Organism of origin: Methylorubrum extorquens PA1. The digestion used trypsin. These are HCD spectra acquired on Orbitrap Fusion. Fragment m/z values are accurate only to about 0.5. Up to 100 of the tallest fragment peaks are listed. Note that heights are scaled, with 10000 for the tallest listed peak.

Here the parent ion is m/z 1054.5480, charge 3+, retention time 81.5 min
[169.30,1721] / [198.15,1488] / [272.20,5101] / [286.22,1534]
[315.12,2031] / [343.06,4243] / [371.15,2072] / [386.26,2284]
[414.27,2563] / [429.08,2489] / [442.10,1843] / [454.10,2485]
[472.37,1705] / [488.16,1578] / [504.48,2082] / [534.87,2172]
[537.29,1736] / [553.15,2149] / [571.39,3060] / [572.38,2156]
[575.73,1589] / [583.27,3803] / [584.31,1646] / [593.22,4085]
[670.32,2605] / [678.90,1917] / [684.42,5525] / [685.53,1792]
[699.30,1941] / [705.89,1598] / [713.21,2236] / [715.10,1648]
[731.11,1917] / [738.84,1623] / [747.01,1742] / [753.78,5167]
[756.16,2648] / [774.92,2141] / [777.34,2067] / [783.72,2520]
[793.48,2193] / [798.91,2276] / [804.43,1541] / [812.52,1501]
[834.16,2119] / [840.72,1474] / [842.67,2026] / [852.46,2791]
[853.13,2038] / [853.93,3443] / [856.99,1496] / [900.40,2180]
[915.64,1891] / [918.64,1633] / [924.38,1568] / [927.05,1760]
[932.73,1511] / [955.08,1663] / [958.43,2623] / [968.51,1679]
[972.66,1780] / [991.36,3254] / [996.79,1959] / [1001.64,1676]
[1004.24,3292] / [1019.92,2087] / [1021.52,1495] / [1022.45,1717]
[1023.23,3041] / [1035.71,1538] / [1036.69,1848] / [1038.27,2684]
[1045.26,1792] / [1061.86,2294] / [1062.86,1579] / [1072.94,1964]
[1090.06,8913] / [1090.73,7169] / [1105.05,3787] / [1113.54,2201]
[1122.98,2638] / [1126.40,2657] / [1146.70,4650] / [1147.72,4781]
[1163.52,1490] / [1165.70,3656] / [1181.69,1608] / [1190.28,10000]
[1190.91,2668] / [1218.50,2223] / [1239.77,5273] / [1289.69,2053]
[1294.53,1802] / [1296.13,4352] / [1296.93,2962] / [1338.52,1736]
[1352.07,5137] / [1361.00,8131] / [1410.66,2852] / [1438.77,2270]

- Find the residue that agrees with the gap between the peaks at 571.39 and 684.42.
  That is a gap of 113.03, so it matches leucine or isoleucine (L/I) (residue mass 113.08).

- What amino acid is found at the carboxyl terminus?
  R (arginine).

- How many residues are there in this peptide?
  31 residues.

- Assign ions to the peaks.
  [(1190.28, "y23++"), (1090.06, "y21++"), (1361.00, "y26++"), (684.42, "b7+"), (1239.77, "y24++"), (1352.07, "y13+ or y26-H2O++"), (272.20, "b3+"), (1146.70, "y22++"), (1296.13, "y25++"), (593.22, "y5+"), (1165.70, "y11+"), (1004.24, "y19++"), (571.39, "b6+"), (1410.66, "y27++"), (852.46, "b9-H2O+"), (1061.86, "y20++"), (793.48, "y7-H2O+"), (534.87, "y10++"), (685.53, "b7+ iso1"), (968.51, "y18++")]

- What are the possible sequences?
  {"AAEAVEIVSIGDAAEIRDSVPGAEFAPHLAR": "very high"}

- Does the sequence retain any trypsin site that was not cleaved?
  Yes; the enzyme missed 1, after R17.

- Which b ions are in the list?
  b3, b6 and b7.

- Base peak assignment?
  The signal at m/z 1190.28 corresponds to y23++, namely the last 23 residues (SIGDAAEIRDSVPGAEFAPHLAR), charge 2+.